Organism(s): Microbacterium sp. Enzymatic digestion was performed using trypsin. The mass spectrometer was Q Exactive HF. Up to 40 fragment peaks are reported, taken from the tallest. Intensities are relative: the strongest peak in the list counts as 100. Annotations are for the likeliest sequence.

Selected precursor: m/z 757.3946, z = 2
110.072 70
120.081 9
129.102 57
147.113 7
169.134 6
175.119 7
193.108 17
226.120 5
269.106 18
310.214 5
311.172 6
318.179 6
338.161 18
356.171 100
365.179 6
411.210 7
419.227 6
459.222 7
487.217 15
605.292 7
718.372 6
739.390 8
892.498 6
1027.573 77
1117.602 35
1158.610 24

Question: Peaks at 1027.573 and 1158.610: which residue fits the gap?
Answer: Gap 131.037: methionine (M), residue mass 131.040.

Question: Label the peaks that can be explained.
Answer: 147.113: y1, 318.179: y3, 419.227: y4, 605.292: y6, 718.372: y7, 1027.573: y10, 1158.610: y11, 356.171: b3, 487.217: b4, 129.102: y1-H2O, 338.161: b3-H2O, 459.222: a4, 269.106: int. HM, 310.214: int. PLV, 110.072: Imm-H, 120.081: Imm-F

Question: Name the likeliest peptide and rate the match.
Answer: FAHMPLVLGETGNK, secure